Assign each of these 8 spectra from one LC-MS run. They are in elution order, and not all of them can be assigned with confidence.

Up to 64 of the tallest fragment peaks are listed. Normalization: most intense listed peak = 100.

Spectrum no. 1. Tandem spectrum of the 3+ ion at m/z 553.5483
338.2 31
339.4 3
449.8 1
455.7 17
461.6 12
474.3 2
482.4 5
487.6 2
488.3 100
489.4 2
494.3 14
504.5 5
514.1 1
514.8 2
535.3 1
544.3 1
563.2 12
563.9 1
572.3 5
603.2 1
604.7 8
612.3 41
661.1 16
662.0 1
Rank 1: unidentified

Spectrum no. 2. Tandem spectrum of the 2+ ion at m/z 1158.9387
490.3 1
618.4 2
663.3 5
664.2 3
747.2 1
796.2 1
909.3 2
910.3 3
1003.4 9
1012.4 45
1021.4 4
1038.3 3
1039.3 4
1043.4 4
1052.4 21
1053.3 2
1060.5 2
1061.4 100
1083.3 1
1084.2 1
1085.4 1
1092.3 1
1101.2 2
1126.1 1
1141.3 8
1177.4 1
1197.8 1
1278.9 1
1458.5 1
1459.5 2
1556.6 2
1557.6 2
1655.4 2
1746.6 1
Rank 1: (+229.16)-MEQQYES(+79.97)S(+79.97)S(+79.97)DGTEK(+229.16)
Certainty: tentative, 55%
Alternatives: (+229.16)-MEQQYES(+79.97)S(+79.97)SDGT(+79.97)EK(+229.16) - speculative, 10%; (+229.16)-MEQQYES(+79.97)SS(+79.97)DGT(+79.97)EK(+229.16) - speculative, 5%
Matched peaks for the first candidate: 663.3 y4 | 618.4 b3 +(+229.16)-MEQ | 1038.3 b6 +QYE | 1021.4 b6-NH3 | 664.2 y4 M+1

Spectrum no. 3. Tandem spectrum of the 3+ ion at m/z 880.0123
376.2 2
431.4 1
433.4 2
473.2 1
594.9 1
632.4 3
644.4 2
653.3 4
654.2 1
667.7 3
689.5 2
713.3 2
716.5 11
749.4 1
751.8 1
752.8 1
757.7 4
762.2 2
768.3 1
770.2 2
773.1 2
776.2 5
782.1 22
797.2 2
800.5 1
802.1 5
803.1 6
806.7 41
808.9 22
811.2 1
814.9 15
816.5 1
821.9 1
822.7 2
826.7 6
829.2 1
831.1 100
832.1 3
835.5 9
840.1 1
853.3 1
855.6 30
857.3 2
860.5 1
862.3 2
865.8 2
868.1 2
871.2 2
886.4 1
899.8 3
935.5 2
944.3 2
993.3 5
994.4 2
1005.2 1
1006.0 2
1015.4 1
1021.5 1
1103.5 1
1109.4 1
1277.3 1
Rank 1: (+229.16)-RSS(+79.97)NDS(+79.97)LNS(+79.97)VSSS(+79.97)DGYGK(+229.16)
Certainty: speculative, 25%
Alternatives: (+229.16)-RSS(+79.97)NDS(+79.97)LNS(+79.97)VSS(+79.97)SDGYGK(+229.16) - speculative, 15%; (+229.16)-RS(+79.97)SNDS(+79.97)LNS(+79.97)VSSS(+79.97)DGYGK(+229.16) - speculative, 15%; (+229.16)-RS(+79.97)S(+79.97)NDSLNS(+79.97)VSSS(+79.97)DGYGK(+229.16) - speculative, 10%
Matched peaks for the first candidate: 433.4 y2 +GK(+229.16) | 653.3 y4 +GY | 802.1 y12 2+ | 632.4 b8 2+ | 808.9 b11 2+ +S(+79.97)VS | 993.3 b14 2+ +SS(+79.97)D | 716.5 b10-H3PO4 2+ | 654.2 y4 M+1

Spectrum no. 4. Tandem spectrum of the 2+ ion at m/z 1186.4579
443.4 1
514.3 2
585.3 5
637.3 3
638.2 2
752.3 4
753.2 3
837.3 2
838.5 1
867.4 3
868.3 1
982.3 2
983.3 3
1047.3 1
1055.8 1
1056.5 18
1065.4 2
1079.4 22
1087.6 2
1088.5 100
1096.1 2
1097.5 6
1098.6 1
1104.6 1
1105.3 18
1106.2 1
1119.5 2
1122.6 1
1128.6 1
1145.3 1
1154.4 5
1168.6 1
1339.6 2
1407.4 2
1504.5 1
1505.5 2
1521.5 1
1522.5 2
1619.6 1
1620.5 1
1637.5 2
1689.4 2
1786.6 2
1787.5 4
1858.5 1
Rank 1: (+229.16)-VEM(+15.99)YS(+79.97)GS(+79.97)DDDDDFNK(+229.16) with an M+1 precursor
Certainty: good, 85%
Matched peaks: 637.3 y3 +FNK(+229.16) | 752.3 y4 +D | 867.4 y5 +D | 1097.5 y7 +DD | 1079.4 y7-H2O | 1505.5 y11-H3PO4 | 837.3 b5-H3PO4 | 1521.5 b11-H3PO4 | 638.2 y3 M+1 | 868.3 y5 M+1 | 1098.6 y7 M+1

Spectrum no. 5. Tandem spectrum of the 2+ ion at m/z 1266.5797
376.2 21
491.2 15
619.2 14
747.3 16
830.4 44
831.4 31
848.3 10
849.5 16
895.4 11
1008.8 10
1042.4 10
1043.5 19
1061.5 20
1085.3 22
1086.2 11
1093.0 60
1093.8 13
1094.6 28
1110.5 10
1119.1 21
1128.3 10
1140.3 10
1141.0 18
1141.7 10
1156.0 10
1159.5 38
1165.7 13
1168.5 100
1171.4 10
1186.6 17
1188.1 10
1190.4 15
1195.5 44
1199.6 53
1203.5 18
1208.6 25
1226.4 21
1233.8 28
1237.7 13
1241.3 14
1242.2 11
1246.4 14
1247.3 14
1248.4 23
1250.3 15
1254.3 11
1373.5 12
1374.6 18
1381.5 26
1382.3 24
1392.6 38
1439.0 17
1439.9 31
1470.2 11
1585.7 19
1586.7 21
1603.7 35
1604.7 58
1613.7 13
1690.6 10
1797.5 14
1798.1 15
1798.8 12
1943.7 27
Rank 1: (+229.16)-ELFQT(+79.97)PDHTEESTTDDK(+229.16) with an M+1 precursor
Certainty: good, 85%
Matched peaks: 376.2 y1 +K(+229.16) | 491.2 y2 +D | 895.4 y6 | 1603.7 y12 | 619.2 b3 +(+229.16)-ELF | 747.3 b4 +Q | 1237.7 y9-NH3 | 1374.6 y10-NH3 | 1585.7 y12-H2O | 1586.7 y12-NH3 | 830.4 b5-H3PO4 | 1042.4 b7-H3PO4

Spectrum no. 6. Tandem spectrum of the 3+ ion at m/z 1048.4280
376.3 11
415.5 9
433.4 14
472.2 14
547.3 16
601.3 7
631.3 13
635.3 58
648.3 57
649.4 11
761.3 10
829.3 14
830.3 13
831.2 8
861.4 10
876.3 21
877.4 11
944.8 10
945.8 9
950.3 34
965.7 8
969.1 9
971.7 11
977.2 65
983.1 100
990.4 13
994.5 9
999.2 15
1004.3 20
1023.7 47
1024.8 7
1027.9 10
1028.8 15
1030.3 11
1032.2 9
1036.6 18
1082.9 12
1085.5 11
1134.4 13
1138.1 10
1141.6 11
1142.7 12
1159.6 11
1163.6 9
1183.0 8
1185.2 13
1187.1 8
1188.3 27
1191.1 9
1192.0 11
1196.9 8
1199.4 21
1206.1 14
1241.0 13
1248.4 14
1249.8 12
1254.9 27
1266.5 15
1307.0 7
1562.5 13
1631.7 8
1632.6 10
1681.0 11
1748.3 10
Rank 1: (+229.16)-ELYPEEFET(+79.97)DS(+79.97)S(+79.97)DQQDITNGK(+229.16)
Certainty: good, 90%
Matched peaks: 376.3 y1 +K(+229.16) | 547.3 y3 +NG | 648.3 y4 +T | 761.3 y5 +I | 876.3 y6 +D | 1254.9 y18 2+ | 472.2 b2 +(+229.16)-EL | 635.3 b3 +Y | 861.4 b5 +PE | 990.4 b6 +E | 1266.5 b8 +FE | 1562.5 b10 +T(+79.97)D | 1134.4 b15 2+ | 1192.0 b16 2+ +D | 1248.4 b17 2+ +I | 631.3 y4-NH3 | 1631.7 b11-H3PO4 | 1085.5 b15-H3PO4 2+ | 1183.0 b16-H2O 2+ | 1199.4 b17-H3PO4 2+ | 1249.8 b18-H3PO4 2+ | 1307.0 b19-H3PO4 2+ | 1004.3 y14 2+ or y7 | 1206.1 y18-H3PO4 2+ or y17 2+ | 649.4 y4 M+1 | 877.4 y6 M+1

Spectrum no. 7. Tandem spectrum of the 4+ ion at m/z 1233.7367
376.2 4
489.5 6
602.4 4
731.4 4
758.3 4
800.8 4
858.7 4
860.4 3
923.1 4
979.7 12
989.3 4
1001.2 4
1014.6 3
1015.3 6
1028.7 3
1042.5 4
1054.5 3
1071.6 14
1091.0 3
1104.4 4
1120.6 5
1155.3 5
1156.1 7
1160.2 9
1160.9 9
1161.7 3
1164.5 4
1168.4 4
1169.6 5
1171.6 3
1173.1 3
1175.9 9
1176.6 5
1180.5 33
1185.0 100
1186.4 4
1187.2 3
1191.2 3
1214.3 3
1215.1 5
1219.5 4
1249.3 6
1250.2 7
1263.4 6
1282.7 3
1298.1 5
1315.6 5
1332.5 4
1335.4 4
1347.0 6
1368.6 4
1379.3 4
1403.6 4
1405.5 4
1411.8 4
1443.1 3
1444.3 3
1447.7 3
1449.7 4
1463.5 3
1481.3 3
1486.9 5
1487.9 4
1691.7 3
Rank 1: (+229.16)-LVSNDNEFDS(+79.97)DEDEHS(+79.97)DS(+79.97)GNDLALEDHEDDDEEELLK(+229.16)
Certainty: good, 90%
Matched peaks: 376.2 y1 +K(+229.16) | 489.5 y2 +L | 602.4 y3 +L | 731.4 y4 +E | 860.4 y5 +E | 1104.4 y7 +DE | 1219.5 y8 +D | 1463.5 y10 +ED | 1071.6 y16 2+ | 1298.1 y20 2+ | 758.3 b5 | 1263.4 b9 | 1332.5 b10-H3PO4 | 1691.7 b13-H3PO4 | 1160.2 b17-H2O 2+ | 1403.6 b22-H3PO4 2+ | 979.7 b15-H3PO4 2+ or y14 2+

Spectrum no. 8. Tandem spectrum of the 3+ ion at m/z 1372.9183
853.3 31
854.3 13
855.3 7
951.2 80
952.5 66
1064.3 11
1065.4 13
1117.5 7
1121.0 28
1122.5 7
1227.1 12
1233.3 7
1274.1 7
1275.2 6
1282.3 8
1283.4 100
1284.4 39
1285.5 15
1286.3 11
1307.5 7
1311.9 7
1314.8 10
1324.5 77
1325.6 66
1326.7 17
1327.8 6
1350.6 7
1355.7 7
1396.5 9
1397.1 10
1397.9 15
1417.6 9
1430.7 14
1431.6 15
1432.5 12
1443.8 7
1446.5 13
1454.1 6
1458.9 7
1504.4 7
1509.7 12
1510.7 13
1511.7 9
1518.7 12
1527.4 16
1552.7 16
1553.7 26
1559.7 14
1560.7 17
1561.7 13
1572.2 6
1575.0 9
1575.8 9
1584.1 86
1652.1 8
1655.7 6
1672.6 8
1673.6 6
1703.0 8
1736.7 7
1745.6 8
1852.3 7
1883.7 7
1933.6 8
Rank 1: (+229.16)-ANFDEENAYFEDEEEDSSNVDLPYIPAENS(+79.97)PTR with an M+1 precursor
Certainty: fair, 75%
Alternatives: (+229.16)-ANFDEENAYFEDEEEDSSNVDLPYIPAENSPT(+79.97)R with an M+1 precursor - speculative, 5%
Matched peaks for the first candidate: 951.2 y8 | 1064.3 y9 +I | 1324.5 y11 +PY | 1552.7 y13 +DL | 1655.7 y28 2+ | 1283.4 b9 | 1430.7 b10 +F | 1559.7 b11 +E | 1233.3 b19 2+ | 1396.5 b22 2+ +VDL | 853.3 y8-H3PO4 | 1307.5 y11-NH3 | 1553.7 y14-H3PO4 | 1284.4 b9 M+1 | 1325.6 y11 M+1 | 1431.6 b10 M+1

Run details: Source organism: Homo sapiens. Experimental condition: strain: HEK293T; material: cells; extract: phosphopeptide enrichment (Fe-NTA); fraction: 2. The protease here was trypsin. Instrument: Orbitrap Fusion Lumos; fragmentation: CID. Fragment m/z values are accurate only to about 0.5.